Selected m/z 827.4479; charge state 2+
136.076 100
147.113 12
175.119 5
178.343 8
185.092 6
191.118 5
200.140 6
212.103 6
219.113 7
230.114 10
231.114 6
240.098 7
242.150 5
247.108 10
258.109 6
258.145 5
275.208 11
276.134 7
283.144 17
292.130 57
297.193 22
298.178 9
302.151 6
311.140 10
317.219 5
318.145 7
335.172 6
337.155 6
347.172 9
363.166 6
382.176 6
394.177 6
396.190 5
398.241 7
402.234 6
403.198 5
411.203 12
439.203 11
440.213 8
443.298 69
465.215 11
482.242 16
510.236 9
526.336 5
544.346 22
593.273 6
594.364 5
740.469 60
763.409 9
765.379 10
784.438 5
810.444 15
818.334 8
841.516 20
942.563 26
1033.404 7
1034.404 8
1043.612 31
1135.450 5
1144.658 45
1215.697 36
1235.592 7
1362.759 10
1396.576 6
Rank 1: GAYFATTTTPVTPAKK (prob. 0.99)
Intensity explained: 73%
Bond coverage: 11 of 15
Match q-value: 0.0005
Neutral mass: 1652.881 Da
Peptide ends: one end was not made by the enzyme
Order taken from the database: G1-Y3, P10-V11, P13-A14
Identified fragments: 136.076: immonium Y | 147.113: y1+ | 191.118: FA-CO internal | 200.140: AK internal | 219.113: FA internal | 275.208: y2+ | 283.144: YF-CO internal | 292.130: b3+ | 297.193: PAK internal | 298.178: TPV internal | 311.140: YF internal | 382.176: AYF internal | 398.241: TPAK internal | 411.203: a4+ | 439.203: b4+ | 443.298: y4+ | 482.242: a5+ | 510.236: b5+ | 526.336: y5-H2O+ | 544.346: y5+ | 593.273: b6-H2O+ | 594.364: PVTPAK internal | 740.469: y7+ | 841.516: y8+ | 942.563: y9+ | 1043.612: y10+ | 1144.658: y11+ | 1215.697: y12+ | 1362.759: y13+

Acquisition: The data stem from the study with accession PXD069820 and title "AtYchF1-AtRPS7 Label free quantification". Source species: Arabidopsis thaliana. The sample: material: whole seedlings; time: 11 days old. Protease: trypsin. Instrument: Orbitrap Fusion Lumos (fragmentation by HCD).